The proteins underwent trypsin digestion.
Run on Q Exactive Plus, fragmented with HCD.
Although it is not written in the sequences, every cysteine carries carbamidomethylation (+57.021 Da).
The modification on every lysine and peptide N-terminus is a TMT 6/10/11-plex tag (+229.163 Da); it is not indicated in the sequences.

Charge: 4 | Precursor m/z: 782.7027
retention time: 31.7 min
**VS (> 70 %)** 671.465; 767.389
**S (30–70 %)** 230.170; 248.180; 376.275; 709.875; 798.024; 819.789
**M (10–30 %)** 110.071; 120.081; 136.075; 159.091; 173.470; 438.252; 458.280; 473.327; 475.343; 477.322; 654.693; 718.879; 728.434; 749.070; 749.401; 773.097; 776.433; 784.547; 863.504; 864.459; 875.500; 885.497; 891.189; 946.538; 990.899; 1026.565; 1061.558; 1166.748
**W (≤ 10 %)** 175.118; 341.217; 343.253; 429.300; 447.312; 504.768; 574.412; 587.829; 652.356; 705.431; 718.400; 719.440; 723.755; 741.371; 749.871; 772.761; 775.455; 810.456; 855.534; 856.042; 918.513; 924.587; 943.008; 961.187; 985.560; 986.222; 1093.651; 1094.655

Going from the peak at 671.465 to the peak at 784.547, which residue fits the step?
Peak-to-peak difference 113.082; matches leucine or isoleucine (L/I), residue mass 113.084.

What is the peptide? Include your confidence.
{"IDLGIGAYRDDN[Deamidated]AKPWVLPVVK": "99%"}

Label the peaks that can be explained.
* 671.465 = y4
* 767.389 = b12^2
* 798.024 = y10^2
* 376.275 = y1
* 819.789 = b18^3
* 230.170 = whole tag
* 709.875 = b11^2
* 784.547 = y5
* 749.401 = b16^3 M+1
* 475.343 = y2
* 136.075 = Y immonium
* 654.693 = b14^3
* 458.280 = b2
* 749.070 = b16^3
* 159.091 = W immonium
* 1166.748 = y8
* 343.253 = b1
* 856.042 = y11^2 M+1
* 574.412 = y3
* 652.356 = b10^2
* 855.534 = y11^2
* 341.217 = internal LGIG
* 429.300 = internal AK

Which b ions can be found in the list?
b1, b2, b10, b11, b12, b14, b16 and b18.

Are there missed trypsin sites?
The count is 1, after R9.

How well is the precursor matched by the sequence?
Expected m/z 782.7085; deviation -7.4 ppm.